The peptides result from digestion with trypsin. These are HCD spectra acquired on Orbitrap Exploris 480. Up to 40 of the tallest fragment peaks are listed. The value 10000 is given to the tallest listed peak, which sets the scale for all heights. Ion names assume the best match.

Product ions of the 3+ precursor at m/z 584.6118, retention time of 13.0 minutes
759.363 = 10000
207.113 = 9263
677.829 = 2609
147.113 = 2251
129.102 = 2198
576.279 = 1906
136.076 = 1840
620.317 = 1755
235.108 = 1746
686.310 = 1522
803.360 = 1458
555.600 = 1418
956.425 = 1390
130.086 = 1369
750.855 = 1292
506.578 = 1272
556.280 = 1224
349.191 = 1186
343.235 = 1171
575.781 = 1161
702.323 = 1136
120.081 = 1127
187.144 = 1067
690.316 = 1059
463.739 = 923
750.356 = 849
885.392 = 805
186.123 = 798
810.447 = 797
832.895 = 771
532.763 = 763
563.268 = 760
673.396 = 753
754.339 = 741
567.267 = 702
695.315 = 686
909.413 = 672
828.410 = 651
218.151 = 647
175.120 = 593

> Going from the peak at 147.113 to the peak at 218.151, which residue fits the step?
The distance between the peaks is 71.038, which fits the residue mass of alanine (A), 71.037.

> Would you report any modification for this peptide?
No, nothing to report.

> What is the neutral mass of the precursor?
1750.814 Da, which is the difference m/z − 1.00728 multiplied by 3.

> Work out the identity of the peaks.
| m/z | ion |
|---|---|
| 120.081 | imm F |
| 129.102 | y1-18 |
| 130.086 | y1-17 |
| 136.076 | imm Y |
| 147.113 | y1 |
| 207.113 | a2 |
| 218.151 | y2 |
| 235.108 | b2 |
| 349.191 | y3 |
| 506.578 | y12(3+) |
| 555.600 | y13(3+) |
| 620.317 | y10(2+) |
| 677.829 | y11(2+) |
| 690.316 | y6 |
| 702.323 | b11(2+) |
| 750.356 | y12-18(2+) |
| 750.855 | y12-17(2+) |
| 759.363 | y12(2+) |
| 803.360 | b13(2+) |
| 832.895 | y13(2+) |

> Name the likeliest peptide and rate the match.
{"SFYDQHRKPEDMAK": "confident"}